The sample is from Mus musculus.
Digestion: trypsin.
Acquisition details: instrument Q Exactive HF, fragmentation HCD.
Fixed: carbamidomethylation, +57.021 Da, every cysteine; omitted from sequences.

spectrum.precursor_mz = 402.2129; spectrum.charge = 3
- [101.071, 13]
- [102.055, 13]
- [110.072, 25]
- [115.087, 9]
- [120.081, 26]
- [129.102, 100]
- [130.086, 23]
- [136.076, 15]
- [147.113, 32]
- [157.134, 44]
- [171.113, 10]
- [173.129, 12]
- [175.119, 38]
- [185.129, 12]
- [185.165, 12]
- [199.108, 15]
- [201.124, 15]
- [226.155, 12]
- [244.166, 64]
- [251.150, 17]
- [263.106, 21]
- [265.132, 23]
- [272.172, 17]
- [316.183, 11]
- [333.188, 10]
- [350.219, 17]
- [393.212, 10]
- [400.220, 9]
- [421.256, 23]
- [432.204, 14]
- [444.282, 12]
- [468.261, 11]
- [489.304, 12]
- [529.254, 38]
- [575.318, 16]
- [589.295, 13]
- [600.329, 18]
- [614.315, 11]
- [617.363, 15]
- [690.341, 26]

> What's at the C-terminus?
Lysine (K).

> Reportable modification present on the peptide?
Yes. The peptide carries the following: oxidation on M7.

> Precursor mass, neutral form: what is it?
That works out to 1203.617 Da: (m/z − 1.00728) × 3.

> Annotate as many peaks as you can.
147.113 -> y1, 244.166 -> y2, 444.282 -> y4, 400.220 -> b4, 614.315 -> b6, 129.102 -> y1-H2O, 130.086 -> y1-NH3, 226.155 -> y2-H2O

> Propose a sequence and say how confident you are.
VKGDVDM[+15.9949]SLPK (0.99)

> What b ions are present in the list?
b4 and b6.